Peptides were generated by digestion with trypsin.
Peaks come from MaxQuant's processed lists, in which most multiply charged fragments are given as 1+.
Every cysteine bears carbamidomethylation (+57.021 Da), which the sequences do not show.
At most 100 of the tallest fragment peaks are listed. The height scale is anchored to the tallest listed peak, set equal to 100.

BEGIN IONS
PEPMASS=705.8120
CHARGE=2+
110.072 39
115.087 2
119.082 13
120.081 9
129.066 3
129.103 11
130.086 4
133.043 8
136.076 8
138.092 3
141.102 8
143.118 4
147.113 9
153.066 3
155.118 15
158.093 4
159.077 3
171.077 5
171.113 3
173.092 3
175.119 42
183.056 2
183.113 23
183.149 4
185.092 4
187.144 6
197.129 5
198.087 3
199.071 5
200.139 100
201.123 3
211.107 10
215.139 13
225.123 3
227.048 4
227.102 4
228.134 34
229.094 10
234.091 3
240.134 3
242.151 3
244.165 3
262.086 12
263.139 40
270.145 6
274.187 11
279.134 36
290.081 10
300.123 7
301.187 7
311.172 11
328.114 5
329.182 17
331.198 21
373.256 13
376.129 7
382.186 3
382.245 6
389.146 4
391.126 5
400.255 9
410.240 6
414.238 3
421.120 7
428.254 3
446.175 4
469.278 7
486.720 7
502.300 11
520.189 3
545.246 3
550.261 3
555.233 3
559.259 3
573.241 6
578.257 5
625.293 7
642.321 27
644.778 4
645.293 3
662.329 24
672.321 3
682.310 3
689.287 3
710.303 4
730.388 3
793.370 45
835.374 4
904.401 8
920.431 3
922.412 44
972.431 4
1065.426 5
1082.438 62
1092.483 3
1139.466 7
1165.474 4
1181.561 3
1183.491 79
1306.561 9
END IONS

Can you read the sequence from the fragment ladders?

The precursor at m/z 705.8120 with charge 2+ has a neutral mass of 1409.609 Da.

y series, reading in from the C-terminus, initial value water plus a proton (19.018):
y1 175.119: +156.101 = R
y2 274.187: +99.068 = V
y3 373.256: +99.069 = V
y4 502.300: +129.044 = E
y5 662.329: +160.029 = C(+57.02)
y6 793.370: +131.041 = M
y7 922.412: +129.042 = E
y8 1082.438: +160.026 = C(+57.02)
y9 1183.491: +101.053 = T
MH+ - last y ion: 227.13 = a mass that would fit A + R, or L/I + N, or Q + V

b series | from N-terminus | start H+ (1.007):
b2 228.134: +227.127 = a mass that would fit A + R, or L/I + N, or Q + V
b3 329.182: +101.048 = T

From these steps alone: [227.127]TCEMCEVVR.

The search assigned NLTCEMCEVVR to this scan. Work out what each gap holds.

227.127: NL, 227.127 by calculation
Its calculated mass is 1409.610 Da, and the precursor gives 1409.609.

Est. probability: 99%
Peaks accounted for:
200.139	a2
1183.491	y9
1082.438	y8
793.370	y6
922.412	y7
175.119	y1
228.134	b2
662.329	y5
329.182	b3
373.256	y3
215.139	int. LT
262.086	int. TC
274.187	y2
311.172	b3-H2O
502.300	y4
290.081	int. CE
211.107	b2-NH3
904.401	y7-H2O
133.043	immonium C(cam)
301.187	a3
421.120	int. CEM
187.144	int. LT-CO
391.126	int. TCE
1065.426	y8-NH3
197.129	int. LT-H2O
158.093	y1-NH3
1165.474	y9-H2O
389.146	int. CEV
234.091	int. TC-CO
520.189	int. MCEV